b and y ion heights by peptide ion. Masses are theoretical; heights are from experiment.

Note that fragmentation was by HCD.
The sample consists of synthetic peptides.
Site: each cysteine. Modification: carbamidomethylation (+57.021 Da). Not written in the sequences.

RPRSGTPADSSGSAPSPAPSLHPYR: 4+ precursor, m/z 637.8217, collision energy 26
175.119	6	y1
435.235	100	y3
469.744	22	b9++
504.578	5	b16+++
519.280	47	y9++
536.929	7	b17+++
560.608	9	b18+++
572.294	10	y4
611.322	21	y11++
628.803	16	b13++
631.974	9	y19+++
664.321	86	b14++
705.351	19	b22+++
756.363	95	b16++
772.410	5	y6
792.056	5	b24+++
805.900	6	y16++
840.408	64	b18++
869.463	57	y7
940.500	8	y8
988.993	11	b21++
1037.553	17	y9

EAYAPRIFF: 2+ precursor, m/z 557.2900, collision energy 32
166.086	12	y1
201.087	13	b2
313.155	4	y2
340.200	7	y5++
364.150	5	b3
375.719	1	y6++
426.239	1	y3
435.187	1	b4
457.250	1	y7++
582.340	3	y4
679.393	100	y5
688.341	1	b6
750.430	34	y6
801.425	1	b7
913.493	28	y7
948.494	2	b8
984.530	2	y8

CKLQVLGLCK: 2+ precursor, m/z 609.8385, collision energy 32
147.113	50	y1
289.133	65	b2
307.143	63	y2
402.217	43	b3
420.228	13	y3
477.249	54	y4
529.823	18	y9++
590.333	57	y5
629.344	8	b5
689.401	42	y6
742.428	8	b6
799.449	31	b7
817.460	45	y7
930.544	100	y8

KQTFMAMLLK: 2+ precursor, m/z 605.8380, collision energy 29
147.113	34	y1
257.161	14	b2
260.197	28	y2
354.181	1	b6++
358.208	6	b3
373.281	13	y3
419.701	2	b7++
476.243	3	b8++
504.321	10	y4
505.277	1	b4
532.785	16	b9++
541.790	3	y9++
575.359	14	y5
636.317	3	b5
706.399	16	y6
707.354	12	b6
838.395	26	b7
853.467	26	y7
951.479	34	b8
954.515	100	y8
1064.563	21	b9
1082.574	56	y9

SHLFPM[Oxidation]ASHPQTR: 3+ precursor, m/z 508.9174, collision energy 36
175.119	7	y1
225.098	100	b2
251.143	9	y4++
276.167	3	y2
291.655	2	b5++
319.672	7	y5++
338.182	35	b3
363.188	3	y6++
365.173	2	b6++
398.707	4	y7++
404.225	4	y3
472.224	7	y8++
485.251	14	b4
501.278	92	y4
512.737	1	b9++
520.751	32	y9++
582.303	2	b5
594.285	6	y10++
638.337	21	y5
725.369	18	y6
729.339	3	b6
796.406	28	y7
800.376	1	b7
887.408	1	b8
943.441	4	y8
1040.494	5	y9

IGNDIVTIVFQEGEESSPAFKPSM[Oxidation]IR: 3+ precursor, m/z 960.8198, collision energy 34
171.113	19	b2
175.119	56	y1
285.156	19	b3
288.203	15	y2
400.183	100	b4
513.267	22	b5
531.792	12	y9++
612.335	13	b6
619.323	98	y5
713.383	12	b7
747.418	31	y6
776.377	17	y14++
894.487	15	y7
904.928	15	y16++
978.462	29	y17++
1027.996	27	y18++
1062.576	39	y9
1184.596	18	y21++
1551.747	17	y14

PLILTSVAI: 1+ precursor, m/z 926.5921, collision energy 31
211.144	73	b2
324.228	100	b3
437.312	41	b4
538.360	22	b5
625.392	14	b6

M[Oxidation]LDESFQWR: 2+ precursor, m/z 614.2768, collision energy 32
175.119	17	y1
261.127	33	b2
318.666	1	y4++
361.198	23	y2
376.154	18	b3
489.257	17	y3
505.196	4	b4
592.228	1	b5
636.325	23	y4
723.357	46	y5
852.400	47	y6
967.427	100	y7
1080.511	16	y8

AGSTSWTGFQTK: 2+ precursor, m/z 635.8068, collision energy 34
129.066	22	b2
147.113	16	y1
216.098	17	b3
248.160	31	y2
317.146	2	b4
341.182	4	y6++
376.219	19	y3
523.287	15	y4
580.309	67	y5
681.357	100	y6
867.436	61	y7
954.468	74	y8
1055.516	13	y9
1142.548	5	y10
1199.569	2	y11

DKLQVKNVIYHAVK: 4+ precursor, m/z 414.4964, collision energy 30
147.113	74	y1
227.642	41	y4++
243.140	13	b4++
244.129	21	b2
246.181	21	y2
309.174	28	y5++
317.218	65	y3
357.213	18	b3
357.882	13	y9+++
365.716	13	y6++
413.743	19	b7++
415.250	55	y7++
433.591	11	y11+++
446.922	37	b11+++
454.277	66	y4
463.277	57	b8++
470.602	21	b12+++
471.286	50	y12+++
472.272	18	y8++
485.272	29	b4
513.984	11	y13+++
519.819	16	b9++
536.319	20	y9++
584.340	39	b5
585.853	23	y10++
601.351	26	b10++
617.341	100	y5
649.883	7	y11++
669.880	10	b11++
705.399	7	b12++
712.435	9	b6
730.425	47	y6
826.478	7	b7
829.493	8	y7
925.547	13	b8
943.536	7	y8

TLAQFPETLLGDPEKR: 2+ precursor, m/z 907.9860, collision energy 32
175.119	8	y1
215.139	28	b2
286.176	11	b3
303.214	16	y2
414.235	15	b4
432.257	1	y3
514.790	1	y9++
529.309	70	y4
561.303	10	b5
579.312	1	y10++
627.838	15	y11++
644.336	2	y5
701.358	24	y6
701.372	24	y12++
765.402	2	y13++
787.398	1	b7
800.920	5	y14++
814.442	10	y7
857.462	1	y15++
888.446	1	b8
927.526	6	y8
1028.573	9	y9
1157.616	5	y10
1254.669	100	y11
1383.715	1	b13
1401.737	20	y12
1512.758	2	b14
1529.796	3	y13
1600.833	4	y14

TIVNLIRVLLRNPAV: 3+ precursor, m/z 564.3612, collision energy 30
118.086	2	y1
189.123	1	y2
215.139	17	b2
286.176	1	y3
314.207	1	b3
335.206	1	y6++
405.763	1	b7++
428.250	1	b4
455.298	1	b8++
519.333	2	y9++
541.334	1	b5
556.320	1	y5
575.875	4	y10++
632.417	3	y11++
669.404	3	y6
689.438	24	y12++
703.454	3	b12++
738.972	100	y13++
782.488	1	y7
787.499	3	b14++
795.514	4	y14++
881.557	1	y8
909.588	1	b8

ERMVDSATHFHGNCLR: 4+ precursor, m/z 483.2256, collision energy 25
175.119	7	y1
209.099	3	b3++
286.151	9	b2
288.203	5	y2
310.153	7	y5++
316.147	7	b5++
347.500	12	y8+++
359.663	7	b6++
378.682	3	y6++
381.182	24	y9+++
404.861	10	y10+++
417.191	26	b3
433.872	82	y11+++
437.868	8	b11+++
445.705	2	b8++
448.234	11	y3
452.216	19	y7++
456.875	6	b12+++
472.214	21	y12+++
494.890	9	b13+++
505.237	5	y13+++
514.235	5	b9++
516.260	15	b4
520.746	50	y8++
548.233	3	b14+++
562.277	12	y4
571.270	100	y9++
587.769	3	b10++
600.951	2	y15+++
606.788	37	y10++
619.298	25	y5
631.287	69	b5
650.304	60	y11++
656.299	6	b11++
707.818	37	y12++
718.319	25	b6
756.357	14	y6
757.352	3	y13++
789.356	18	b7
903.425	9	y7

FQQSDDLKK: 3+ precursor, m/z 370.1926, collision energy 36
147.113	88	y1
194.650	28	y3++
252.163	10	y4++
275.208	100	y2
276.134	36	b2
309.676	2	y5++
353.193	9	y6++
388.292	45	y3
404.193	7	b3
503.319	38	y4
618.346	24	y5
705.378	31	y6